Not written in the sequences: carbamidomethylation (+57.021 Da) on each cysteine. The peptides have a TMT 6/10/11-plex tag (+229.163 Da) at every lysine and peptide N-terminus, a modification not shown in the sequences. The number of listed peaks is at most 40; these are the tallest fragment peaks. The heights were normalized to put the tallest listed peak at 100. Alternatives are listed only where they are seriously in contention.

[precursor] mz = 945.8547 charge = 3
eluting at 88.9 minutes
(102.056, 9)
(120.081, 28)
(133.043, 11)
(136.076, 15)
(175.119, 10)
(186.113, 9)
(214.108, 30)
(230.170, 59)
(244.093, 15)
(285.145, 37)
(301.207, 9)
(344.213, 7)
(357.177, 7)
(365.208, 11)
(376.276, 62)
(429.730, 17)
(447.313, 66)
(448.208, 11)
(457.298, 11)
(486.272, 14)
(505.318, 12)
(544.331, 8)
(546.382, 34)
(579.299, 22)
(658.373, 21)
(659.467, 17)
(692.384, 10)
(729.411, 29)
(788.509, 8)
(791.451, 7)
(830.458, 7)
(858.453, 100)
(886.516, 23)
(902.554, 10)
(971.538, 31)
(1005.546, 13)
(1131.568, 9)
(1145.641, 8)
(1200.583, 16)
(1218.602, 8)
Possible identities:
#1 NLSNAEICSVFLLDQNELVAK | almost certain
Modified residues: only the fixed ones
Elemental formula: C119[13C]8H209N29[15N]2O39S
Error: +6.0 ppm
Intensity explained: 70%
Bond coverage: 16 of 20
Precursor neutral mass: 2834.542 Da
Order taken from the database: V10-L13, D14-Q15
Annotation:
* 376.276 = y1
* 447.313 = y2
* 546.382 = y3
* 659.467 = y4
* 788.509 = y5
* 902.554 = y6
* 1145.641 = y8
* 344.213 = b1
* 457.298 = b2
* 544.331 = b3
* 658.373 = b4
* 729.411 = b5
* 858.453 = b6
* 971.538 = b7
* 1131.568 = b8
* 1218.602 = b9
* 1200.583 = b9-18
* 830.458 = a6
* 244.093 = internal DQ
* 357.177 = internal LDQ
* 102.056 = imm(E)
* 120.081 = imm(F)
* 133.043 = imm(C(cam))
* 230.170 = cleaved tag

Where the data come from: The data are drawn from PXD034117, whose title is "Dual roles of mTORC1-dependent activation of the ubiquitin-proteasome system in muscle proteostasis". The sample was sourced from Mus musculus. Protein digestion was performed with trypsin. Analysis was carried out on Q Exactive HF.